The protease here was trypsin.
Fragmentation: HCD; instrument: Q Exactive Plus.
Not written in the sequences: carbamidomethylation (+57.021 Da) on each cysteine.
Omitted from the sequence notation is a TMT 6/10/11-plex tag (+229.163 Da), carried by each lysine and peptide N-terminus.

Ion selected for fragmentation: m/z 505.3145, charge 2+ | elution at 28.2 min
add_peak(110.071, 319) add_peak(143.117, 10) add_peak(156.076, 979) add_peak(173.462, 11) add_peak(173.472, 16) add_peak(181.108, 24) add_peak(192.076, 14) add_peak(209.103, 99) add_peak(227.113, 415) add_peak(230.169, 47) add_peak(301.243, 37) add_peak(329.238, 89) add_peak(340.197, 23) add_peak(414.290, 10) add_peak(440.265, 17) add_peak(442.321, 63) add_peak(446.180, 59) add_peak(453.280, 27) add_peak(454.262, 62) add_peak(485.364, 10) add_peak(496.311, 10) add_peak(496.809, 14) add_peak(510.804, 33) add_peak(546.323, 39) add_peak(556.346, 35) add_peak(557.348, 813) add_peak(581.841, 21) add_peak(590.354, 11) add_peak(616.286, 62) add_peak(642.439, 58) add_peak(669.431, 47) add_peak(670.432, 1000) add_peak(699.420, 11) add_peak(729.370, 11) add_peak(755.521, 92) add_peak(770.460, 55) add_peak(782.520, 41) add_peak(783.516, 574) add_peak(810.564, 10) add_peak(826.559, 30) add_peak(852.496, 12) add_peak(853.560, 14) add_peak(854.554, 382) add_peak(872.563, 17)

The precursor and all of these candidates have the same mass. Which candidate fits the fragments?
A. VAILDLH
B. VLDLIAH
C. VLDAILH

The peptide is VLDLIAH (B).

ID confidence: confident, 99%
Explained peaks: 110.071 = immonium H, 156.076 = y(1), 209.103 = y(2)-H2O, 227.113 = y(2), 230.169 = intact tag, 301.243 = a(1), 329.238 = b(1), 340.197 = y(3), 442.321 = b(2), 453.280 = y(4), 496.311 = precursor-H2O++, 557.348 = b(3), 642.439 = a(4), 670.432 = b(4), 755.521 = a(5), 783.516 = b(5), 826.559 = a(6), 854.554 = b(6)